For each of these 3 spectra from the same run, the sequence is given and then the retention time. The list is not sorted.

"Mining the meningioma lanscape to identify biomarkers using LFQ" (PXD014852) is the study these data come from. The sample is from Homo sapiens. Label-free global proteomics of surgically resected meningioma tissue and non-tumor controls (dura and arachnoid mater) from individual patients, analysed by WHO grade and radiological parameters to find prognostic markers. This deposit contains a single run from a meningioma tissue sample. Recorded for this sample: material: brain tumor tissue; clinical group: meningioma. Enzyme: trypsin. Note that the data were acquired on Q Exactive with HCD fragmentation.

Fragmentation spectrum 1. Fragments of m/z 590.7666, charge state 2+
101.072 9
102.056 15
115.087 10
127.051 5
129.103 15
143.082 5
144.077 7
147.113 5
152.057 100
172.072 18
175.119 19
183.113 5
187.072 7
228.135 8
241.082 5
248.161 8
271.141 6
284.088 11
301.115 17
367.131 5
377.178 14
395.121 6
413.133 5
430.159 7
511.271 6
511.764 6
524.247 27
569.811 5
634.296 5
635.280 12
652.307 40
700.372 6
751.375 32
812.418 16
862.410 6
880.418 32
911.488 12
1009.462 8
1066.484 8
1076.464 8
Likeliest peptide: NGEEVQFSDR
Certainty: 99%
Peak labels: 652.31 y5 | 880.42 y7 | 751.38 y6 | 524.25 y4 | 175.12 y1 | 172.07 b2 | 301.12 b3 | 102.06 immonium E | 377.18 y3 | 635.28 y5-17 | 284.09 b3-17 | 101.07 immonium Q | 1009.46 y8 | 1066.48 y9 | 228.14 int VQ | 187.07 int GE | 144.08 a2 | 430.16 b4 | 862.41 y7-18 | 634.30 y5-18 | 413.13 b4-17
Eluted at 23.7 min

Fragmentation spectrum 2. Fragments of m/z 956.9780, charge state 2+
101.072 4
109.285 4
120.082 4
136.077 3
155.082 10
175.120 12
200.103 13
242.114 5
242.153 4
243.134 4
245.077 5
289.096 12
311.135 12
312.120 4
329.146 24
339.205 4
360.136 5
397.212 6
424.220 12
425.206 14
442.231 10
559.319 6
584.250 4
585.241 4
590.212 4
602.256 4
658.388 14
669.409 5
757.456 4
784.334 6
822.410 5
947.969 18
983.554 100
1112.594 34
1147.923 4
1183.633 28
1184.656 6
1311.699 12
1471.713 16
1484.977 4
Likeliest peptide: QAELC(cam)QAEPEVVAELAR
Certainty: 99%
Peak labels: 983.55 y9 | 1112.59 y10 | 1183.63 y11 | 329.15 b3 | 947.97 parent-18(2+) | 1471.71 y13 | 425.21 b4-17 | 658.39 y6 | 200.10 b2 | 175.12 y1 | 424.22 b4-18 | 1311.70 y12 | 311.14 b3-18 | 289.10 int C(cam)Q | 442.23 b4 | 559.32 y5 | 784.33 b7-17 | 360.14 int C(cam)QA | 312.12 b3-17 | 757.46 y7 | 584.25 b5-18 | 101.07 a1 | 585.24 b5-17 | 602.26 b5 | 243.13 int EL
Eluted at 118.6 min

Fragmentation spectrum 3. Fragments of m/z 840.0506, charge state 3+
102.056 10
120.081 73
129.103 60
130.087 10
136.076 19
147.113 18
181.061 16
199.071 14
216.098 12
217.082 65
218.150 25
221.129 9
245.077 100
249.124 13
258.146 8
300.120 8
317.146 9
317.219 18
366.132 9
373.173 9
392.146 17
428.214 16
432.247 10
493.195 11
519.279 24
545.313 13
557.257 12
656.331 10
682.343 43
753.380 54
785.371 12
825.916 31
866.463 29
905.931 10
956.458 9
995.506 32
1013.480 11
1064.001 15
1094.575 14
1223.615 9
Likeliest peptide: DEFTNTC(cam)PSDKEVEIAYSDVAK
Certainty: 99%
Peak labels: 245.08 b2 | 120.08 immonium F | 217.08 a2 | 129.10 y1-18 | 753.38 y7 | 682.34 y6 | 995.51 y9 | 825.92 y15(2+) | 866.46 y8 | 218.15 y2 | 519.28 y5 | 136.08 immonium Y | 147.11 y1 | 317.22 y3 | 392.15 b3 | 428.21 int PSDK | 1064.00 y19(2+) | 1094.58 y10 | 249.12 int FT | 557.26 int PSDKE | 216.10 int TN | 1013.48 y18(2+) | 493.20 b4 | 432.25 y4 | 905.93 y16(2+) | 130.09 y1-17 | 102.06 immonium E | 656.33 int PSDKEV | 221.13 int FT-28 | 1223.62 y11 | 956.46 y17(2+) | 317.15 int TNT | 366.13 int YSD | 373.17 int DKE | 300.12 int PSD | 258.15 int KE
Eluted at 100.3 min